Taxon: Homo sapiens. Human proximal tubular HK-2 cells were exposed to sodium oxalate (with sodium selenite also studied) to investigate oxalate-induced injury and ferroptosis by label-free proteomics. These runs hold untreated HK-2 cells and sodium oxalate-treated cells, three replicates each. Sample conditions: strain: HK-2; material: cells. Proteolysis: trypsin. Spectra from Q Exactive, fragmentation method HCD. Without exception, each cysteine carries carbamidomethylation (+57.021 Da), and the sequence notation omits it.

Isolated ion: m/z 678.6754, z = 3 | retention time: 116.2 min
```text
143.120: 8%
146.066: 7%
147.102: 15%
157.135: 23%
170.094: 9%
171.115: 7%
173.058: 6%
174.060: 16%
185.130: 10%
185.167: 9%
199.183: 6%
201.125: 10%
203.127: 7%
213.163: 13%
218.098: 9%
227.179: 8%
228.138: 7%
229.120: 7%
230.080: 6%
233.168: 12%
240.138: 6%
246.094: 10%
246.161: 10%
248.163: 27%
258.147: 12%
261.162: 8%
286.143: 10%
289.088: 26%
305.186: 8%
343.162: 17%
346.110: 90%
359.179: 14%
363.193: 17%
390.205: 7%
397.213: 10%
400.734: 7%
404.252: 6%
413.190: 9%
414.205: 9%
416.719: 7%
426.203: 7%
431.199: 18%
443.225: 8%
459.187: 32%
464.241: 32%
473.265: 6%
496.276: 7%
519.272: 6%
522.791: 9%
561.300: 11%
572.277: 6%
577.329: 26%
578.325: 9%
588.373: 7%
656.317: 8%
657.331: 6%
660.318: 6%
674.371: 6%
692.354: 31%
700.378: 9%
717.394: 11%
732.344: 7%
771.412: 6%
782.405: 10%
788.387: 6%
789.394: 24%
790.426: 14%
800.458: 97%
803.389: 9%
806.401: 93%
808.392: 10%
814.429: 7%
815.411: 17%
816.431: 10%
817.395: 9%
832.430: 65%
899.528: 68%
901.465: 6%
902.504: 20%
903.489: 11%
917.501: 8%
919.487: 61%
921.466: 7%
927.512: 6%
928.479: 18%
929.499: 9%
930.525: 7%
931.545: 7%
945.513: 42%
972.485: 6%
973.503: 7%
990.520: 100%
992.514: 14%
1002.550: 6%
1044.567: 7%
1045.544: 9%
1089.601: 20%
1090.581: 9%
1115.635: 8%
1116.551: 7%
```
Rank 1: NMLLVMDTAEIFHSADAR
How sure: 0.90
Modifications: none
Molecular formula: C87H140N24O28S2
Calculated monoisotopic mass: 2032.9710 Da
Mass error: +16.4 ppm
Share of listed intensity explained: 5%
Bond coverage: 8 of 17
From protein: Golgi-specific brefeldin A-resistance guanine nucleotide exchange factor 1 (GBF1, Q92538)
Organism: Homo sapiens
Labelled peaks: 218.098 (a2), 246.094 (b2), 246.161 (y2), 359.179 (b3), 656.317 (y6), 732.344 (y13++), 803.389 (y7), 817.395 (b7), 1116.551 (y10)